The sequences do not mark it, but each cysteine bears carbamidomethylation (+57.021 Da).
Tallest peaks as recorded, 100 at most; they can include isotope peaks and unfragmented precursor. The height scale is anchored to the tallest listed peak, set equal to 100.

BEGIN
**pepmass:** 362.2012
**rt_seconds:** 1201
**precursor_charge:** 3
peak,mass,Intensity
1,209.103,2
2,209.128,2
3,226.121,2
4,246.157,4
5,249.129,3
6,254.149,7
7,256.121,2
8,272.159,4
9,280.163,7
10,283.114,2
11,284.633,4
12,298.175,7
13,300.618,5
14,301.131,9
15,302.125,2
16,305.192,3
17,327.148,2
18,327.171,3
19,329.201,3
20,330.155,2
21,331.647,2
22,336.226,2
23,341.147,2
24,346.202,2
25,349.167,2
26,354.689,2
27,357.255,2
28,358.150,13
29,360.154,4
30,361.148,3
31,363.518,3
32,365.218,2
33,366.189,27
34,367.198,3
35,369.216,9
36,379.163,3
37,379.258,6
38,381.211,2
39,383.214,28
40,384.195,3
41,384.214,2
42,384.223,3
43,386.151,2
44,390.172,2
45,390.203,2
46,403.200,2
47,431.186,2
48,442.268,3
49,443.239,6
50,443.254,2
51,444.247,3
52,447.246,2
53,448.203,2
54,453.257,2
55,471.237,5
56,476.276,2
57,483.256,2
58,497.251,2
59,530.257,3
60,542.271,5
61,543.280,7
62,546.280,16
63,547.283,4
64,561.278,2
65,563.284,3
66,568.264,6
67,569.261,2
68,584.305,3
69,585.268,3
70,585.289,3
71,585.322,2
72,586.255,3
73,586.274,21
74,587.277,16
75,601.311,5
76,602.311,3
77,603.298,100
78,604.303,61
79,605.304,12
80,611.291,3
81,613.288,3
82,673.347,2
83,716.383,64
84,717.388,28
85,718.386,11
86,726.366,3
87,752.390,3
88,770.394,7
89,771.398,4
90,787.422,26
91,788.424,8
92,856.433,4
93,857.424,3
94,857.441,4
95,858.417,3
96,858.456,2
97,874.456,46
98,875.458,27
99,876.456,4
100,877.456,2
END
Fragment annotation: 246.157 = y2, 383.214 = y3, 546.280 = y4, 603.298 = y5, 716.383 = y6, 787.422 = y7, 874.456 = y8, 298.175 = b3, 369.216 = b4, 366.189 = y3-NH3, 586.274 = y5-NH3, 770.394 = y7-NH3, 856.433 = y8-H2O, 857.424 = y8-NH3, 280.163 = b3-H2O, 209.103 = int HA, 254.149 = int ISA-H2O, 272.159 = int ISA, 301.131 = int YH, 358.150 = int GYH, 471.237 = int LGYH, 547.283 = y4 isotope, 587.277 = y5-NH3 isotope, 604.303 = y5 isotope, 605.304 = y5 2nd isotope, 717.388 = y6 isotope, 718.386 = y6 2nd isotope, 771.398 = y7-NH3 isotope, 788.424 = y7 isotope, 875.458 = y8 isotope, 876.456 = y8 2nd isotope, 877.456 = y8 3rd isotope
Proposed peptides:
#1 PISALGYHAR	99%
PTMs: none | Theoretical neutral mass: 1083.5825 Da | Error: -0.7 ppm | Backbone bonds with an ion: 7 of 9 | Observed mass: 1083.582 Da

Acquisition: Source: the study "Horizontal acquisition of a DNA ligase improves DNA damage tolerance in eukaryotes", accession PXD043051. Sample: Adineta vaga. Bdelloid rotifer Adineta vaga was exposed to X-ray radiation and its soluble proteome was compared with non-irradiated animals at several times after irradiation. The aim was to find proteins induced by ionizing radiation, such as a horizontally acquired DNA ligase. Recorded for this sample: material: whole animal soluble protein extract. For digestion, trypsin was used. The peptides were measured on timsTOF Pro.